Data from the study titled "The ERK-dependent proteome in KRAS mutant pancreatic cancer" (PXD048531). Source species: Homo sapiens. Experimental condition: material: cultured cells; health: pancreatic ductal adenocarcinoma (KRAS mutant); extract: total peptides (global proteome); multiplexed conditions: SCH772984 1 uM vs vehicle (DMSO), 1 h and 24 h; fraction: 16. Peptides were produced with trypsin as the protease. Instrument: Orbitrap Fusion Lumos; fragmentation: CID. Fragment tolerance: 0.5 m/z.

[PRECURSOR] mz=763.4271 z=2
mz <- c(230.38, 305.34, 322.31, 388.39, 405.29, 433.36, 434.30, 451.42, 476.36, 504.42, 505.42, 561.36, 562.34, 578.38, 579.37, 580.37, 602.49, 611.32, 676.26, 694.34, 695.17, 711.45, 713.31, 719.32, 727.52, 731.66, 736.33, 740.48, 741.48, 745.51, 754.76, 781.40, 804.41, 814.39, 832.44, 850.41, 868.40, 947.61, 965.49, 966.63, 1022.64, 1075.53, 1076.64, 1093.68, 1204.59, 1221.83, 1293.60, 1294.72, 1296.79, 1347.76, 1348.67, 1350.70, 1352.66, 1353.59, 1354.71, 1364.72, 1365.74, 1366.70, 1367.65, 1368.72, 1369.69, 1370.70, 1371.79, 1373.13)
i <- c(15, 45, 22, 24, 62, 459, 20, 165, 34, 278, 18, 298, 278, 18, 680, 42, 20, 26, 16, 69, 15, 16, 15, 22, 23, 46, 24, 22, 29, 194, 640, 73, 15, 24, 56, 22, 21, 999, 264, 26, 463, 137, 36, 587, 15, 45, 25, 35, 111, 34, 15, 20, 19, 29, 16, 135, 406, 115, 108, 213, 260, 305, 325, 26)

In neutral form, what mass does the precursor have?
It is 1524.840 Da, since (m/z − 1.00728) × 2 gives that value.

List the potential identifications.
{"(tmtpro)-QAGPSSDQK(tmtpro)": "99%"}

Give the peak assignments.
b7 = 947.61; y2 = 579.37; parent-H2O++ = 754.76; y8 = 1093.68; y7 = 1022.64; b1 = 433.36; b3 = 561.36; b2 = 504.42; y6 = 965.49; b5 = 745.51; y1 = 451.42; b8 = 1075.53; y4 = 781.40; y3 = 694.34; a1 = 405.29; b6 = 832.44; y2 13C = 580.37; a2 = 476.36; y6 13C = 966.63; b6-H2O = 814.39; b5-H2O = 727.52; y5-H2O = 850.41; y5 = 868.40; b2 13C = 505.42; y3 13C = 695.17

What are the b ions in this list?
b1, b2, b3, b5, b6, b7 and b8.

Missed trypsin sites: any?
There are none.